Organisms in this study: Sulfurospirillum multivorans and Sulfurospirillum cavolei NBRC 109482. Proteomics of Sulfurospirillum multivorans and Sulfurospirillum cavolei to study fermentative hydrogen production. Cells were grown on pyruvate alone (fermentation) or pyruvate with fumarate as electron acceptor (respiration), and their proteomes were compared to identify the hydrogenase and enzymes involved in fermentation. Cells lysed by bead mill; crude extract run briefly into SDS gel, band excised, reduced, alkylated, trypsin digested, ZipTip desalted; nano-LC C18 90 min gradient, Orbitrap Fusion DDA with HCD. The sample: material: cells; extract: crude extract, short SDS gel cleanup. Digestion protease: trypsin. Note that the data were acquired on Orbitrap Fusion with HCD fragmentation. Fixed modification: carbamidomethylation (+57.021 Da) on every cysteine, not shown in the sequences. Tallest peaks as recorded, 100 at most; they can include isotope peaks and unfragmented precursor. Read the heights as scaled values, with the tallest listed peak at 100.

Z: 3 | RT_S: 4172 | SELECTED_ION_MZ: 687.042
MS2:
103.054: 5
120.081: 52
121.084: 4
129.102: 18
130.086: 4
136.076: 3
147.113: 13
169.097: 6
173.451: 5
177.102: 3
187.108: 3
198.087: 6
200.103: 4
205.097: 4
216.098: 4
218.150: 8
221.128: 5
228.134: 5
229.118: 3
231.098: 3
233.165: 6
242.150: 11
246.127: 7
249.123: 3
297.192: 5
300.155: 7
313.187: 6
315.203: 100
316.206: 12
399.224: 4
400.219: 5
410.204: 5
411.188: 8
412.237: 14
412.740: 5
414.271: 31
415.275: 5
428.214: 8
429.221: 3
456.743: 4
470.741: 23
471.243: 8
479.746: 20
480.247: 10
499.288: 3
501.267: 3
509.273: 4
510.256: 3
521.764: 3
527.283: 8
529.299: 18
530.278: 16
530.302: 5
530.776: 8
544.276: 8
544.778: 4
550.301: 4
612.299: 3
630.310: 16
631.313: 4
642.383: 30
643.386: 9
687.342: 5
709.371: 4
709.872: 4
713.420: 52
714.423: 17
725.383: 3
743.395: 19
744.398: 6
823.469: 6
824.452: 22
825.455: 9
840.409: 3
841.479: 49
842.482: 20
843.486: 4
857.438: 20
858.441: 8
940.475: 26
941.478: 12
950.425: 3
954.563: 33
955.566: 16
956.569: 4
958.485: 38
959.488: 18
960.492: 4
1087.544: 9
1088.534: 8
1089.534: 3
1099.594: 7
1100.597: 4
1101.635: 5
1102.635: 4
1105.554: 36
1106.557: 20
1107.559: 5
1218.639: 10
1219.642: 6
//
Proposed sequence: KAAETELNTFIQALDVPAK, 99%
Formula: C92H151N23O30
Monoisotopic mass: 2058.0997 Da
Share of listed intensity explained: 88%
Taxon: Sulfurospirillum multivorans
Precursor neutral mass: 2058.104 Da
Peak labels: imm(F) (120.081) | imm(F) isotope (121.084) | y1-H2O (129.102) | y1-NH3 (130.086) | y1 (147.113) | int PA (169.097) | int NT-H2O (198.087) | int QA (200.103) | int NT (216.098) | y2 (218.150) | int TF-CO (221.128) | int LN (228.134) | int LD (229.118) | int ET (231.098) | int IQ (242.150) | int TF (249.123) | y3-H2O (297.192) | int ALD (300.155) | int IQA (313.187) | y3 (315.203) | y3 isotope (316.206) | int ALDV (399.224) | b4 (400.219) | y8-H2O++ (412.237) | y8-H2O++ isotope (412.740) | y4 (414.271) | y4 isotope (415.275) | int QALD (428.214) | int QALD isotope (429.221) | b9-H2O++ (470.741) | b9-H2O++ isotope (471.243) | b9++ (479.746) | b9++ isotope (480.247) | b5 (501.267) | y5 (529.299) | y5 isotope (530.302) | b10-H2O++ (544.276) | b10-H2O++ isotope (544.778) | b6-H2O (612.299) | b6 (630.310) | b6 isotope (631.313) | y6 (642.383) | y6 isotope (643.386) | b13++ (709.371) | b13++ isotope (709.872) | y7 (713.420) | y7 isotope (714.423) | b7-H2O (725.383) | b7 (743.395) | b7 isotope (744.398) | y8-H2O (823.469) | y8-NH3 (824.452) | y8-NH3 isotope (825.455) | b8-NH3 (840.409) | y8 (841.479) | y8 isotope (842.482) | y8 2nd isotope (843.486) | b8 (857.438) | b8 isotope (858.441) | b9-H2O (940.475) | b9-H2O isotope (941.478) | y9 (954.563) | y9 isotope (955.566) | y9 2nd isotope (956.569) | b9 (958.485) | b9 isotope (959.488) | b9 2nd isotope (960.492) | b10-H2O (1087.544) | y10 (1101.635) | y10 isotope (1102.635) | b10 (1105.554) | b10 isotope (1106.557) | b10 2nd isotope (1107.559) | b11 (1218.639) | b11 isotope (1219.642)